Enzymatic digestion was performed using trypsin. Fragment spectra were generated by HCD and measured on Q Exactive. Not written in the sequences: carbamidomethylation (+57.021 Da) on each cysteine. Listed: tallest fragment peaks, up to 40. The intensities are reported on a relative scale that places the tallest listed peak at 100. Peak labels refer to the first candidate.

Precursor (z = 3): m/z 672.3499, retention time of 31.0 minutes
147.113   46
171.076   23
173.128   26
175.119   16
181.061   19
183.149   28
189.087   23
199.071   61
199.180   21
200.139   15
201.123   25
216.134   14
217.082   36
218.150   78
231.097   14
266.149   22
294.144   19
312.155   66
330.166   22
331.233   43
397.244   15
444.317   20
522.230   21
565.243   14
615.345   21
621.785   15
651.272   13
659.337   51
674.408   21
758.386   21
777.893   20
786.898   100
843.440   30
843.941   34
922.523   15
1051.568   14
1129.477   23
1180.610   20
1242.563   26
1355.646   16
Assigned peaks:
y1 +K 147.113
y2 +A 218.150
y3 +I 331.233
y4 +I 444.317
y6 +TE 674.408
y8 +TF 922.523
y9 +E 1051.568
y10 +E 1180.610
y11^2 +H 659.337
y13^2 +PT 758.386
y14^2 +G 786.898
y15^2 +L 843.440
b2 +ES 217.082
b3 +L 330.166
y2-H2O 200.139
y2-NH3 201.123
y14-H2O^2 777.893
b2-H2O 199.071
b3-H2O 312.155
a2 189.087
ET internal 231.097
y15^2 iso1 843.941
Rank 1: ESLLGPTHEETFTEIIAK - 99%
Modifications: none | Bonds covered: 13 of 17 | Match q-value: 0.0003 | Precursor neutral mass: 2014.028 Da